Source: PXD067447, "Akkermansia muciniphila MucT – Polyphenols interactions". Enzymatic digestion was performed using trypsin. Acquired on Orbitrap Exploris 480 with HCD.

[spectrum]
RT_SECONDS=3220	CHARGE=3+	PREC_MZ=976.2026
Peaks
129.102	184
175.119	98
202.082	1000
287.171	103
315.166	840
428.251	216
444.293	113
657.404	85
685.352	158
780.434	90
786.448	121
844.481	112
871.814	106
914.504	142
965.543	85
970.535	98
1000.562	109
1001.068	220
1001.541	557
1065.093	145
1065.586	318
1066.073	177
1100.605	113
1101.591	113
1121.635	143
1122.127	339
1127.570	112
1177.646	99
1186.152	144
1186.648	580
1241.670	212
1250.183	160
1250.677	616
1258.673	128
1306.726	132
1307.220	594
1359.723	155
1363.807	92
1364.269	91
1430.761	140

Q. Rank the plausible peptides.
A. SNILQELEAEIKKATASVSQENVGVIR, probability 0.99

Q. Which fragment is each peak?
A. y1 = 175.12 | y4 = 444.29 | y6 = 657.40 | y7 = 786.45 | y8 = 914.50 | y9 = 1001.54 | y10 = 1100.61 | y12 = 1258.67 | y13 = 1359.72 | y14 = 1430.76 | y19 2+ = 1000.56 | y20 2+ = 1065.09 | y21 2+ = 1121.64 | y22 2+ = 1186.15 | y23 2+ = 1250.18 | y24 2+ = 1306.73 | b2 = 202.08 | b3 = 315.17 | b4 = 428.25 | b6 = 685.35 | b10 = 1127.57 | y22-NH3 2+ = 1177.65 | b7-H2O = 780.43 | a3 = 287.17 | precursor-NH3 3+ = 970.54 | y19 2+ M+1 = 1001.07 | y20 2+ M+1 = 1065.59 | y21 2+ M+1 = 1122.13

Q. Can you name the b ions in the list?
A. b2, b3, b4, b6 and b10.

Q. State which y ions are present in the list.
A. y1, y4, y6, y7, y8, y9, y10, y12, y13, y14, y19, y20, y21, y22, y23 and y24.